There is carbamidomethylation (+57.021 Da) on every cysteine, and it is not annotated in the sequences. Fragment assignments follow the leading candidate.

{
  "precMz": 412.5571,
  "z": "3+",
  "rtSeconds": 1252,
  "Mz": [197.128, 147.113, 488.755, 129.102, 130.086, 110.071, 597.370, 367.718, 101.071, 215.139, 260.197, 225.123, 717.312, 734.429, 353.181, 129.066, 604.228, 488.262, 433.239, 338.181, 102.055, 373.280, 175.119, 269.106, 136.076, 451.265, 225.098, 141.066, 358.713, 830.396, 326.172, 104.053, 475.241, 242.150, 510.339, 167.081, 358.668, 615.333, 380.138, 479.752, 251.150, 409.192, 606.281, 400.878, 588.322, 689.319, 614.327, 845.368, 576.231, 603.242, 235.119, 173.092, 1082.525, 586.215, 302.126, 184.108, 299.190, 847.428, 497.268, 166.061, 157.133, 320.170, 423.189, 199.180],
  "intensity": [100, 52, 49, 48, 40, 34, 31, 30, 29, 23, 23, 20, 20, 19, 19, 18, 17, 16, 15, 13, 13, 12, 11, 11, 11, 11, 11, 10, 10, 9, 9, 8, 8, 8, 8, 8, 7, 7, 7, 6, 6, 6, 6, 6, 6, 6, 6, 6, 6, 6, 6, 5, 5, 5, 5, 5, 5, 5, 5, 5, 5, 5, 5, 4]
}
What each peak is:
* 147.113 = y(1)+ +K
* 260.197 = y(2)+ +L
* 373.280 = y(3)+ +L
* 510.339 = y(4)+ +H
* 597.370 = y(5)+ +S
* 299.190 = y(5)++
* 734.429 = y(6)+ +H
* 367.718 = y(6)++
* 433.239 = y(7)++ +M
* 497.268 = y(8)++ +Q
* 129.102 = y(1)-H2O+
* 130.086 = y(1)-NH3+
* 358.713 = y(6)-H2O++
* 488.262 = y(8)-H2O++
* 488.755 = y(8)-NH3++
* 225.123 = b(2)-H2O+
* 353.181 = b(3)-H2O+
* 845.368 = b(7)-H2O+
* 423.189 = b(7)-H2O++
* 102.055 = a(1)+
* 215.139 = a(2)+
* 225.098 = internal-HS
* 242.150 = internal-LQ
* 251.150 = internal-HL
* 269.106 = internal-MH
* 320.170 = internal-SHL-H2O
* 338.181 = internal-SHL
* 451.265 = internal-SHLL
* 475.241 = internal-HSHL
* 101.071 = immonium Q
* 104.053 = immonium M
* 110.071 = immonium H
Best hit: ELQMHSHLLK (very strong)
PTMs: none; Formula: C54H90N16O15S; Calculated mass: 1234.6492 Da; Intensity explained: 64%; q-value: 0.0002; Source protein: 2-oxoadipate dehydrogenase complex component E1 (DHTKD1, Q96HY7); Protein positions: 544-553; Protein's organism: Homo sapiens; Observed mass: 1234.649 Da; Residues the ladder does not order: E1-L2

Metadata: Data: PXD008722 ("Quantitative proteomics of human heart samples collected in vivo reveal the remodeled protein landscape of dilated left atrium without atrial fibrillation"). Source species: Homo sapiens. Conditions of this sample: material: right atrium biopsy; clinical group: mitral valve regurgitation; fraction: 4. The proteins underwent trypsin digestion. MS instrument: Q Exactive | fragmentation: HCD.